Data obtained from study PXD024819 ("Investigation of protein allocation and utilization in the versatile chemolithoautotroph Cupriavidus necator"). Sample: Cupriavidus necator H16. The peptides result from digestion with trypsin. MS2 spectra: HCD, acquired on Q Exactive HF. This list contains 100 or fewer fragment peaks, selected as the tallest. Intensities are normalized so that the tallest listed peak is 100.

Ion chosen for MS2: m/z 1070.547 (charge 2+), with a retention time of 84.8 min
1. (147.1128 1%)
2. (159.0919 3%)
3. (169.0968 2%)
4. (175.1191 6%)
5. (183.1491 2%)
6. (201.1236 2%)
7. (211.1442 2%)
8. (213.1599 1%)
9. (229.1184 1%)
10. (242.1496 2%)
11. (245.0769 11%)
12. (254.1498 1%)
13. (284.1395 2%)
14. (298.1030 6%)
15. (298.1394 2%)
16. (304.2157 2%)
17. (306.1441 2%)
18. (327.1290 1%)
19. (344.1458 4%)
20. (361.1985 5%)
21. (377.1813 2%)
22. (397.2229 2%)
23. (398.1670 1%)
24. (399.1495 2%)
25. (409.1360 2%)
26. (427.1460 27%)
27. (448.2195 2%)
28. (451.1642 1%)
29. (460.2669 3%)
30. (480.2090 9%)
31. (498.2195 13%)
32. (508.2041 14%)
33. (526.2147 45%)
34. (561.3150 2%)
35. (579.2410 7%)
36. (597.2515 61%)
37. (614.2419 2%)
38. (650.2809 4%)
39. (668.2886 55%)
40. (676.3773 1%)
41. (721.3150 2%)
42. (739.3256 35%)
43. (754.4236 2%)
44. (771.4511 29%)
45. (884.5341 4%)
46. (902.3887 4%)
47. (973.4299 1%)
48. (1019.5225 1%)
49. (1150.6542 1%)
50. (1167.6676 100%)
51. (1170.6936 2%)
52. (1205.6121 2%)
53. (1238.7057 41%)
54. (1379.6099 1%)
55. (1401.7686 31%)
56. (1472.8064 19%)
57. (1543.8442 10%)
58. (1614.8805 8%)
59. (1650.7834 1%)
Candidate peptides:
#1 [-17.0265]-QADEVAAAYAPWLPLTVWR 99%
PTMs: cyclisation to pyroglutamate on the N-terminus | Chemical formula: C102H146N24O27 | Calculated mass: 2139.0789 Da | Matched intensity: 94% | Bond coverage: 14 of 18 | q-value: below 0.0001 | Protein: Ribosomal protein L11 methyltransferase (prmA, Q0K6X3) | Residues: 266-284 | Protein's organism: Cupriavidus necator | Neutral mass: 2139.079 Da | Stretches of unproven order: Q1-D3, P11-W12, P14-L15
Matched peaks: 175.1191 [y1], 361.1985 [y2], 460.2669 [y3], 561.3150 [y4], 771.4511 [y6], 884.5341 [y7], 1167.6676 [y9], 1238.7057 [y10], 1401.7686 [y11], 1472.8064 [y12], 1543.8442 [y13], 1614.8805 [y14], 298.1030 [b3], 427.1460 [b4], 526.2147 [b5], 597.2515 [b6], 668.2886 [b7], 739.3256 [b8], 902.3887 [b9], 973.4299 [b10], 754.4236 [y6-17], 409.1360 [b4-18], 508.2041 [b5-18], 579.2410 [b6-18], 650.2809 [b7-18], 721.3150 [b8-18], 399.1495 [a4], 498.2195 [a5], 169.0968 [internal AP], 183.1491 [internal LP-28], 201.1236 [internal TV], 211.1442 [internal LP], 229.1184 [internal EV], 242.1496 [internal VAA], 245.0769 [internal DE], 284.1395 [internal PW], 306.1441 [internal AAY], 344.1458 [internal DEV], 377.1813 [internal AAAY], 397.2229 [internal PWL], 159.0919 [imm(W)]